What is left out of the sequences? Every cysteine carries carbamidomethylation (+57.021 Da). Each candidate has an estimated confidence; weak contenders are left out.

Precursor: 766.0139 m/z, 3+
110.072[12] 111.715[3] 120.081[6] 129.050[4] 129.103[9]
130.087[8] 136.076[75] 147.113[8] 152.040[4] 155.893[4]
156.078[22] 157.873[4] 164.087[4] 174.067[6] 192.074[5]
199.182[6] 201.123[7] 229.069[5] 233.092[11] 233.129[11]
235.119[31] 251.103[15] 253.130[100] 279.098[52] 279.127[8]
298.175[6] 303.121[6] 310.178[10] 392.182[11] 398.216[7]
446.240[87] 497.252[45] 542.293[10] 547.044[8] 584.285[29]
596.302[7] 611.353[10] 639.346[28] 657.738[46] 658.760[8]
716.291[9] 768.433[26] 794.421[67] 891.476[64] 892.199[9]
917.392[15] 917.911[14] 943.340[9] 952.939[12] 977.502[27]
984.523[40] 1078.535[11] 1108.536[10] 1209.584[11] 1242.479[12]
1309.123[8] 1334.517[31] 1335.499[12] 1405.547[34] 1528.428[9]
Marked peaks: y1 +H = 156.078, y2 +P = 253.130, y4 +PF = 497.252, y5 +S = 584.285, y7 +PL = 794.421, y8 +P = 891.476, y8(2+) = 446.240, b2 +YD = 279.098, b3 +L = 392.182, b11 = 1334.517, b12 +A = 1405.547, y2-18 = 235.119, b11-18(2+) = 658.760, a2 = 251.103, LS internal = 201.123, PLS internal = 298.175, immonium H = 110.072, immonium F = 120.081, immonium Y = 136.076
Assignment: YDLANQDHMMDAPPLSPFPH 99%
Formula: C102H146N26O31S2
Calculated monoisotopic mass: 2295.0089 Da
Mass error: +4.8 ppm
Intensity explained: 60%
From protein: Retinoblastoma-like protein 1 (RBL1, P28749)
Location: 949-968
Taxon: Homo sapiens
Neutral mass: 2295.020 Da
Order not shown by the fragments: Y1-D2, A4-D11, P14-L15, P17-F18

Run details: The sample was obtained from Homo sapiens. Peptide fragmentation: HCD.